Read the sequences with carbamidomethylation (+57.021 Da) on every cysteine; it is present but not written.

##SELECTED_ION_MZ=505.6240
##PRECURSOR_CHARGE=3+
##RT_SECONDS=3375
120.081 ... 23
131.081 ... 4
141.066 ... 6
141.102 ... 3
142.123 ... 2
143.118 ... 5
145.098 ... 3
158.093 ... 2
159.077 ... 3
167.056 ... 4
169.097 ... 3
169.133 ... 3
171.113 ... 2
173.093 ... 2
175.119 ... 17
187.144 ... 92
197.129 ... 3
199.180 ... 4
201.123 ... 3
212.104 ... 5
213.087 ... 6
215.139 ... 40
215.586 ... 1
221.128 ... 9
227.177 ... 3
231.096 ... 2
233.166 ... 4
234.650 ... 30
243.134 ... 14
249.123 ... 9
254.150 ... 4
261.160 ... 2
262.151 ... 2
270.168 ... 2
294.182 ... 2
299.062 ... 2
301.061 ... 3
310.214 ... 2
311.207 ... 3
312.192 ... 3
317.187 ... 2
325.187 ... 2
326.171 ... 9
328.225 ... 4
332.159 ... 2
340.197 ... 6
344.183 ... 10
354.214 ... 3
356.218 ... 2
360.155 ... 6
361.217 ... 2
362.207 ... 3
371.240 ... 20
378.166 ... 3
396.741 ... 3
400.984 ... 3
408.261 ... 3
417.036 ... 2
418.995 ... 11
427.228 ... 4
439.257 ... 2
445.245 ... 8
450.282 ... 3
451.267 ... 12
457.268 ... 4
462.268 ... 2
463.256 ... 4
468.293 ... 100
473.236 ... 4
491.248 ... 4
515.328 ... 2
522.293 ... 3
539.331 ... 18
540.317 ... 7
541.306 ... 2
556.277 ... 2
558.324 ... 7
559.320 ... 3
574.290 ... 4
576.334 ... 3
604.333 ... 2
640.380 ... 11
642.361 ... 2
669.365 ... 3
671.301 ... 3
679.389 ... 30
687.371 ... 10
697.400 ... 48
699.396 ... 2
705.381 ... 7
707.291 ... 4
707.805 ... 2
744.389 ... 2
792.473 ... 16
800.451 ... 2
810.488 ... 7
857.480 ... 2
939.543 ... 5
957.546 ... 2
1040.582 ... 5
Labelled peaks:
175.119 y1 +R
371.240 y3 +PV
468.293 y4 +P
234.650 y4²⁺
539.331 y5 +A
270.168 y5²⁺
640.380 y6 +T
697.400 y7 +G
810.488 y8 +I
957.546 y9 +F
215.139 b2 +TL
328.225 b3 +L
457.268 b4 +E
705.381 b6 +TF
158.093 y1-NH3
354.214 y3-NH3
450.282 y4-H2O
451.267 y4-NH3
679.389 y7-H2O
340.197 y7-H2O²⁺
792.473 y8-H2O
396.741 y8-H2O²⁺
939.543 y9-H2O
1040.582 y10-H2O
642.361 y12-NH3²⁺
197.129 b2-H2O
310.214 b3-H2O
439.257 b4-H2O
687.371 b6-H2O
800.451 b7-H2O
857.480 b8-H2O
187.144 a2
131.081 internal GT-CO
141.066 internal GT-H2O
141.102 internal AP-CO
143.118 internal IG-CO
145.098 internal TA-CO
159.077 internal GT
169.097 internal AP
171.113 internal IG
173.093 internal TA
199.180 internal LL-CO
213.087 internal ET-H2O
221.128 internal TF-CO
227.177 internal LL
231.096 internal ET
233.166 internal FI-CO
243.134 internal LE
249.123 internal TF
261.160 internal FI
294.182 internal PPV
326.171 internal LET-H2O
344.183 internal LET
356.218 internal LLE
360.155 internal ETF-H2O
362.207 internal TFI
378.166 internal ETF
491.248 internal LETF
120.081 F immonium
Top candidate: TLLETFIGTAPPVR
Probability correct: 99%
Mods: none
Molecular formula: C70H115N17O20
Theoretical neutral mass: 1513.8504 Da
Explained intensity: 83%
Taxon: Frankia alni
Precursor neutral mass: 1513.850 Da

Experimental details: In terms of species, the sample is from Frankia alni ACN14a. Recorded for this sample: strain: ACN14a. The peptides come from proteins digested with trypsin. These spectra were measured on Q Exactive.